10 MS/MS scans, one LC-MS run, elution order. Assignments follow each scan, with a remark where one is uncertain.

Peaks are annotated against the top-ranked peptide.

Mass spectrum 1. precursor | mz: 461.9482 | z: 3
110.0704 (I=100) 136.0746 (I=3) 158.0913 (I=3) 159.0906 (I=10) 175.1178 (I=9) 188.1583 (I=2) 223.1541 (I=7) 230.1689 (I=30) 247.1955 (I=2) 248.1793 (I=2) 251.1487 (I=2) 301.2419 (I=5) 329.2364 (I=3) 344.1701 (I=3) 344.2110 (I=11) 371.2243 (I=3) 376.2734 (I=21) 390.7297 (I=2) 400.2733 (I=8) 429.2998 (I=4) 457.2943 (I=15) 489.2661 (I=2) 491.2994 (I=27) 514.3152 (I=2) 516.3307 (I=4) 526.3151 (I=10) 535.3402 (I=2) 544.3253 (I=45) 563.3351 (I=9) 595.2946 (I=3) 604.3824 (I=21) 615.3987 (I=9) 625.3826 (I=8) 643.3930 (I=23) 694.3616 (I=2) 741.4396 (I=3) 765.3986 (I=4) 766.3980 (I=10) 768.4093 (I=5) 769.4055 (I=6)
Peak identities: 110.0704 immonium H | 544.3253 b3 | 230.1689 cleaved tag | 491.2994 y2 | 643.3930 b4 | 376.2734 y1 | 604.3824 y3 | 457.2943 b2 | 344.2110 b1 | 526.3151 b3-H2O | 615.3987 a4 | 625.3826 b4-H2O | 223.1541 internal HI-CO | 516.3307 a3 | 429.2998 a2 | 371.2243 y4(2+) | 741.4396 y4 | 251.1487 internal HI | 390.7297 b5(2+)
Best hit: [TMT6plex]-NLSVHIDK[TMT6plex] - near certain
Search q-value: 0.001; Measured neutral mass: 1382.823 Da

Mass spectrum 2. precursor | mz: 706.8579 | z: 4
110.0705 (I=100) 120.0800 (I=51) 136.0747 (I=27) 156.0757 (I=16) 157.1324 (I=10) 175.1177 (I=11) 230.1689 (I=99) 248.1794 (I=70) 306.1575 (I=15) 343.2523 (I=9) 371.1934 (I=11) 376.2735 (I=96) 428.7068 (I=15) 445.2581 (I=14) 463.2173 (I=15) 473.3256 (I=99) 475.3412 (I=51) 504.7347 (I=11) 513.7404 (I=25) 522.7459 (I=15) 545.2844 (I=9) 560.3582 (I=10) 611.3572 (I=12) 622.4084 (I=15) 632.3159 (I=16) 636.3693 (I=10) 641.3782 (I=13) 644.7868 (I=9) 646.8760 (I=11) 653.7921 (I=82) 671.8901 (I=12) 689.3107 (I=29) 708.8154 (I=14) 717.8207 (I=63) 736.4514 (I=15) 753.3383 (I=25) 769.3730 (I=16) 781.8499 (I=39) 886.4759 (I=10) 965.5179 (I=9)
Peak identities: 110.0705 immonium H | 230.1689 cleaved tag | 376.2735 y1 | 653.7921 b10(2+) | 717.8207 b12(2+) | 475.3412 y2 | 120.0800 immonium F | 781.8499 b14(2+) | 689.3107 b11(2+) | 513.7404 b8-H2O(2+) | 753.3383 b13(2+) | 769.3730 b5 | 632.3159 b4 | 622.4084 y3 | 428.7068 b6(2+) | 736.4514 y4 | 463.2173 b7-H2O(2+) | 522.7459 b8(2+) | 708.8154 b12-H2O(2+) | 545.2844 b3 | 644.7868 b10-H2O(2+) | 965.5179 y6
Best hit: [TMT6plex]-NSNSHSSTFDAGAGIALNDNFVK[TMT6plex] - near certain
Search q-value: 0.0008; Measured neutral mass: 2823.402 Da

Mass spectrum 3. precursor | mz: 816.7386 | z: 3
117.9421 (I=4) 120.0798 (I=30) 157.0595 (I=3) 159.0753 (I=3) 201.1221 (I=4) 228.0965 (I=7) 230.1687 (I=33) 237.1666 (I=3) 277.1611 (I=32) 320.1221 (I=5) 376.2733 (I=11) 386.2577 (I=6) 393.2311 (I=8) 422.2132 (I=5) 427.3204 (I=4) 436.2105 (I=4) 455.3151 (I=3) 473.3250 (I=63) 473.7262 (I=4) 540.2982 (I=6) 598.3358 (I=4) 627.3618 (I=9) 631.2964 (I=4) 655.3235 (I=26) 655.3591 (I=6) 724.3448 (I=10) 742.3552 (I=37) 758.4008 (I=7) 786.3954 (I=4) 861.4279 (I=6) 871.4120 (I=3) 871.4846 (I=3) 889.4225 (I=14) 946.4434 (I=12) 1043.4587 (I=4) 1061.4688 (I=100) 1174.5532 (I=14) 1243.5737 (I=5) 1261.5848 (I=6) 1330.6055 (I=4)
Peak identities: 1061.4688 b7 | 473.3250 y2 | 742.3552 b4 | 230.1687 cleaved tag | 277.1611 y3-NH3(2+) | 120.0798 immonium F | 655.3235 b3 | 889.4225 b5 | 1174.5532 b8 | 946.4434 b6 | 376.2733 y1 | 724.3448 b4-H2O | 627.3618 y4 | 393.2311 b1 | 758.4008 y5 | 1261.5848 b9 | 540.2982 b2 | 861.4279 a5 | 320.1221 internal FGD | 1243.5737 b9-H2O | 201.1221 internal LS | 1330.6055 b10-H2O | 1043.4587 b7-H2O | 871.4846 y6 | 159.0753 internal SA | 237.1666 y2(2+) | 871.4120 b5-H2O | 455.3151 y2-H2O
Best hit: [TMT6plex]-YFDSFGDLSSASAIMGN[Ammonia-loss]PK[TMT6plex] - likely
Measured neutral mass: 2447.194 Da

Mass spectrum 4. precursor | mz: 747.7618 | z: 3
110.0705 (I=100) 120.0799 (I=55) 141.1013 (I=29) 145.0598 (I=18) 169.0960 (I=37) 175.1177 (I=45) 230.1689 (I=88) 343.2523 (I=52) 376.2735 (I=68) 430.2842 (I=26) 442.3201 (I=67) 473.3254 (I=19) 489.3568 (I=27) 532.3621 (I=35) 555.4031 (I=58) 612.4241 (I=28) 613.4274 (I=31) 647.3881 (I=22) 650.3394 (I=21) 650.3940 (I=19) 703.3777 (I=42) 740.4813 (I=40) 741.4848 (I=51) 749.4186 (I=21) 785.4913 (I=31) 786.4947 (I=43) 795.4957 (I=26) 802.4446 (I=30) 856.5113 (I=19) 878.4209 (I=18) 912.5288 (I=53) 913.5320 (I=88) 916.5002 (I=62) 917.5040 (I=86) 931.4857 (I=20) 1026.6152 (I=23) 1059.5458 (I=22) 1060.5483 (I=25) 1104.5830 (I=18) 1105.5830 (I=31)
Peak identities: 230.1689 cleaved tag | 442.3201 b2 | 555.4031 b3 | 912.5288 b7 | 343.2523 b1 | 175.1177 y1 | 740.4813 b5 | 612.4241 b4
Best hit: [TMT6plex]-LVIGQN[Deamidated]GILSTPAVSC[Carbamidomethyl]IIR - likely
Measured neutral mass: 2240.264 Da

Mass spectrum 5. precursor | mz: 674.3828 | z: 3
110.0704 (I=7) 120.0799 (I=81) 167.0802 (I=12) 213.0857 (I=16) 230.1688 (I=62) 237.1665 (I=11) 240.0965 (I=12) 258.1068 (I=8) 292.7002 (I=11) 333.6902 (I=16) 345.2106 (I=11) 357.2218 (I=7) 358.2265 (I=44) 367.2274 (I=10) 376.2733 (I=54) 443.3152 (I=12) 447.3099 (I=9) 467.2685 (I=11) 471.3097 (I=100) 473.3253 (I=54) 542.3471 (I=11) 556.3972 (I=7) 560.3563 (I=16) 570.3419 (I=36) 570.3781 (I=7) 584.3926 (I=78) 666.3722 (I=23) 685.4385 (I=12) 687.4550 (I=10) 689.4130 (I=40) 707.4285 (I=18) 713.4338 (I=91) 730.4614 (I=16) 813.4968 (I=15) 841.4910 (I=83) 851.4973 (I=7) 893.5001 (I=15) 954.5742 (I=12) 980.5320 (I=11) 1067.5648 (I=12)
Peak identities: no ion series assigned
Best hit: unknown
Measured neutral mass: 2020.127 Da

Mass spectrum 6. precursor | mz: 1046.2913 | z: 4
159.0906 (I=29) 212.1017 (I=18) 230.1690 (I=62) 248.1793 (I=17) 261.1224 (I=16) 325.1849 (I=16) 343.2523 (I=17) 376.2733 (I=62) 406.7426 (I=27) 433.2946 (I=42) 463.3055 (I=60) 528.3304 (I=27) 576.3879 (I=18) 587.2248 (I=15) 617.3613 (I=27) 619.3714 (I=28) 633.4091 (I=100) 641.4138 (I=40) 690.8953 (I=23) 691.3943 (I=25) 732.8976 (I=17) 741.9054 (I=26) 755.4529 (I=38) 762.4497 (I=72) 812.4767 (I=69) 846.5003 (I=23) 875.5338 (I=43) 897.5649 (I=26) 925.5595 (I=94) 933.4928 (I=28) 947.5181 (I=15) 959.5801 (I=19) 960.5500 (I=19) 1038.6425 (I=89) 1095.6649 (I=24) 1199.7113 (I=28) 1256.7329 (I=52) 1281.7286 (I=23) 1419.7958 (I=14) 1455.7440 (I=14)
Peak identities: 633.4091 y4 | 925.5595 b7 | 1038.6425 b8 | 762.4497 y5 | 812.4767 b6 | 230.1690 cleaved tag | 376.2733 y1 | 463.3055 y2 | 1256.7329 y10 | 875.5338 y6 | 641.4138 b4 | 755.4529 b5 | 1199.7113 y9 | 528.3304 b3 | 897.5649 a7 | 1095.6649 b9 | 1281.7286 b11 | 212.1017 internal PN | 576.3879 y3 | 343.2523 b1 | 325.1849 internal PNL | 1419.7958 y11
Best hit: [TMT6plex]-LNALNGLLGGENSLSC[Carbamidomethyl]VSSELTDTSYGPNLLEGLSK[TMT6plex] via the M+1 peak - near certain
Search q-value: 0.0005; Measured neutral mass: 4181.136 Da (M+1 peak)

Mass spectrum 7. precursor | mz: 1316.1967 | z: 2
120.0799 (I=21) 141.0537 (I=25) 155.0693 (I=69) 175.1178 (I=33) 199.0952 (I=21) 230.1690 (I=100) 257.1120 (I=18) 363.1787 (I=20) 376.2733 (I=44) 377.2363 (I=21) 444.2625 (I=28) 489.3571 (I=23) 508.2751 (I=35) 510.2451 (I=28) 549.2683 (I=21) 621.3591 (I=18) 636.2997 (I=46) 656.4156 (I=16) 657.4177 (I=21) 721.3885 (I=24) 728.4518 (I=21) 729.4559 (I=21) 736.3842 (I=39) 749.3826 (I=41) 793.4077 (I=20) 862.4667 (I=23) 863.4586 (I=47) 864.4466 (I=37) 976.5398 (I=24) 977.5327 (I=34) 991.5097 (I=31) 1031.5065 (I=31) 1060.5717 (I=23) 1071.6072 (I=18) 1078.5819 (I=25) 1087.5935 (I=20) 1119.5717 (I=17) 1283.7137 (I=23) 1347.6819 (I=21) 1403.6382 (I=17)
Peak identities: 230.1690 cleaved tag | 636.2997 b4 | 376.2733 y1 | 749.3826 b5 | 991.5097 b7 | 721.3885 a5 | 862.4667 b6 | 489.3571 y2 | 1283.7137 y9 | 120.0799 immonium F | 1347.6819 b10 | 549.2683 b3 | 1087.5935 y7 | 1119.5717 b8
Best hit: [TMT6plex]-MGMSIIEQLDPVSFSNYLK[TMT6plex] via the M+1 peak - near certain
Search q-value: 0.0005; Measured neutral mass: 2630.379 Da (M+1 peak)

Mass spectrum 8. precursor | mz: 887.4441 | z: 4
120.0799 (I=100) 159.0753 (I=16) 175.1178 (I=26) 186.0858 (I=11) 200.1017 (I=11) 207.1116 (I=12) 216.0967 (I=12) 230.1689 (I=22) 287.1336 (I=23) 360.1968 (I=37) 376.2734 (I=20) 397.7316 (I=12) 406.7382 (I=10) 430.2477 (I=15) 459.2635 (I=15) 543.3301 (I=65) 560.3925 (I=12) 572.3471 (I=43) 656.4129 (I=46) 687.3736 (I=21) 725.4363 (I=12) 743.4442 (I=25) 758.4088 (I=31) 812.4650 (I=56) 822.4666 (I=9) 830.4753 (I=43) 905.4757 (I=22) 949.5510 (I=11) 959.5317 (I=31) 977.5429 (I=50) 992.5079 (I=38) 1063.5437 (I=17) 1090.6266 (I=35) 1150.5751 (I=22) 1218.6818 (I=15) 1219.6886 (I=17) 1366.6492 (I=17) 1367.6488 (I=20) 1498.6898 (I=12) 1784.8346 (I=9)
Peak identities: 120.0799 immonium F | 543.3301 b3 | 812.4650 b6-H2O | 977.5429 b7 | 656.4129 b4 | 830.4753 b6 | 572.3471 y5 | 992.5079 y9 | 360.1968 y3 | 1090.6266 b8 | 758.4088 y7 | 959.5317 b7-H2O | 175.1178 y1 | 743.4442 b5 | 287.1336 internal QGT | 1150.5751 y11 | 230.1689 cleaved tag | 905.4757 y8 | 687.3736 y6 | 1367.6488 y13 M+1 | 1366.6492 y13 | 1219.6886 b9 M+1 | 1063.5437 y10 | 159.0753 internal GT | 1218.6818 b9 | 430.2477 b2 | 459.2635 y4 | 725.4363 b5-H2O | 216.0967 internal SQ | 200.1017 internal QA | 949.5510 a7 | 186.0858 internal QG
Best hit: [TMT6plex]-EALISSFLQGTSQAVSAQMSESASFADLVGQR via the M+2 peak - very likely
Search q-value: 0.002; Measured neutral mass: 3545.747 Da (M+2 peak)

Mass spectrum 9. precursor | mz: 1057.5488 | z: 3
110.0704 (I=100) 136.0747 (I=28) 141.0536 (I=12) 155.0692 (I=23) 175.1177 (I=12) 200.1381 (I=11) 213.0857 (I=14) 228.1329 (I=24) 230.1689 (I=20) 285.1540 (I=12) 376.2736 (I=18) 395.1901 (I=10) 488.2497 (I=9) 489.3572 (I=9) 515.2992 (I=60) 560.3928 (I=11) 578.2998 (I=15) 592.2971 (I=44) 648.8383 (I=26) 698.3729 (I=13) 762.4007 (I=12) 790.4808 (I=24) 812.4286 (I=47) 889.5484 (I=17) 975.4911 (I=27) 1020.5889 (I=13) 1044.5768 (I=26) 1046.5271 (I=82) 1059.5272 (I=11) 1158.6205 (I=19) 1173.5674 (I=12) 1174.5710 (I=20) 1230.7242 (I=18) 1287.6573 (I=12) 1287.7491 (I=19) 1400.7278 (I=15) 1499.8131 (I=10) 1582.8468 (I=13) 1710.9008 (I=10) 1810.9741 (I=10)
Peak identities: 110.0704 immonium H | 1046.5271 b8 | 515.2992 b3 | 812.4286 b6 | 592.2971 b9(2+) | 136.0747 immonium Y | 975.4911 b7 | 648.8383 b10(2+) | 1044.5768 y9 | 228.1329 internal VQ | 230.1689 cleaved tag | 1158.6205 y10 | 213.0857 internal DP | 698.3729 b11(2+) | 1582.8468 y14-CH4SO | 285.1540 internal LNG | 1287.6573 y11 | 175.1177 y1 | 762.4007 b12(2+) | 200.1381 internal VQ-CO | 1710.9008 y15-CH4SO | 1499.8131 y13 | 488.2497 internal LVQM[Oxidation]
Best hit: [TMT6plex]-LGDPAEYAHLVQM[Oxidation]VIENPFLNGEVIR via the M+1 peak - near certain
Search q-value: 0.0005; Measured neutral mass: 3169.625 Da (M+1 peak)

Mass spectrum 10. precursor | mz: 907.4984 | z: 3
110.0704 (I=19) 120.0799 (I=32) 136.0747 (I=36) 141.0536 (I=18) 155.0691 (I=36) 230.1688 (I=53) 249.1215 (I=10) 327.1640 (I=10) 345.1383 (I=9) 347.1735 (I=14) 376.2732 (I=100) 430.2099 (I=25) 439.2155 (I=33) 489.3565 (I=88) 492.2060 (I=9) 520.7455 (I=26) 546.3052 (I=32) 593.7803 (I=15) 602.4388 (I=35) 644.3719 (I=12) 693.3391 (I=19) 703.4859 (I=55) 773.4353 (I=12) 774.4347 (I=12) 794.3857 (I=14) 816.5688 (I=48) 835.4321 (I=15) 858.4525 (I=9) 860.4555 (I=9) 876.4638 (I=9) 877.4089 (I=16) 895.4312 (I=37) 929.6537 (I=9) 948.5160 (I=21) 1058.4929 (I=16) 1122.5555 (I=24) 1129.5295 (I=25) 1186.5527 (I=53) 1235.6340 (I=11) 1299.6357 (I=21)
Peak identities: 376.2732 y1 | 489.3565 y2 | 703.4859 y4 | 230.1688 cleaved tag | 1186.5527 b10 | 816.5688 y5 | 895.4312 b7 | 136.0747 immonium Y | 602.4388 y3 | 120.0799 immonium F | 546.3052 b4 | 1129.5295 b9 | 1122.5555 b10-CH4SO | 1299.6357 b11 | 693.3391 b5 | 1058.4929 b8 | 794.3857 b6 | 1235.6340 b11-CH4SO | 249.1215 internal FT | 929.6537 y6 | 345.1383 internal TDQ | 492.2060 internal FTDQ
Best hit: [TMT6plex]-SSAAM[Oxidation]TTYAGIFTDQLLTLLK[TMT6plex] via the M+1 peak - near certain
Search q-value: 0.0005; Measured neutral mass: 2719.473 Da (M+1 peak)

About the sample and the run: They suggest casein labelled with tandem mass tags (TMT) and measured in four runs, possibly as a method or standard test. The enzyme used for digestion was trypsin. Fragmentation technique: HCD.